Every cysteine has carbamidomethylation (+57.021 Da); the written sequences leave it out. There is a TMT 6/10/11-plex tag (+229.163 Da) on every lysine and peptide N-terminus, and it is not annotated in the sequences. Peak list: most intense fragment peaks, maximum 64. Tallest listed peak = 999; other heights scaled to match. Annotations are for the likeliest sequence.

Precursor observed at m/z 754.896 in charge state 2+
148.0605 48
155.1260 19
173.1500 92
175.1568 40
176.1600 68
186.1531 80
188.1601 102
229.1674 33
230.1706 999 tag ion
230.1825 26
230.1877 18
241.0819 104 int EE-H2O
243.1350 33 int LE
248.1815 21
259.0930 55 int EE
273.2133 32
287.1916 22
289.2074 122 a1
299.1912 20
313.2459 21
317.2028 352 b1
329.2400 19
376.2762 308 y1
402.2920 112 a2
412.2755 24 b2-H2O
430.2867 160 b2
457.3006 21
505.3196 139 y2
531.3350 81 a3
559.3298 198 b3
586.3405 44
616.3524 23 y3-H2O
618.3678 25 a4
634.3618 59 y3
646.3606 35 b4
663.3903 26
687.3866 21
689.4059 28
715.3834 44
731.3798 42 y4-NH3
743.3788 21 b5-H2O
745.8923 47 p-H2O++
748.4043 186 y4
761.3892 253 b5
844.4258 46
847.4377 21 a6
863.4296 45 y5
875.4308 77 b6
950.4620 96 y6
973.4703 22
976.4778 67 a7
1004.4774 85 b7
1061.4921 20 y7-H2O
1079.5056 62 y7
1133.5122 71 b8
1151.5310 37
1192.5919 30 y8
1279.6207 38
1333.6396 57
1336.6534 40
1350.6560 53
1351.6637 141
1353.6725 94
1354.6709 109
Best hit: SLESDNEEK - very high, 99%
PTMs: only the fixed ones | Chemical formula: C57[13C]8H107N13[15N]2O25 | Theoretical neutral mass: 1507.7772 Da | Explained intensity: 73% | Bond coverage: 8 of 8 | Species: Mus musculus | Observed mass: 1507.777 Da

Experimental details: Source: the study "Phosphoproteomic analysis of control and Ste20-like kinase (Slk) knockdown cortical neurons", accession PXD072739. The sample under study is from Mus musculus. The sample: material: cultured cortical neurons; time: 14-15 days in vitro; medium: Basal Medium Eagle with B-27, FBS, glucose, L-glutamine; extract: phosphopeptide enrichment; mixed conditions: control vector (channels 126-128C) and Slk knockdown shRNA (channels 129N-131). The enzyme used for digestion was trypsin. Peptides were fragmented with HCD and the spectra were recorded on Q Exactive.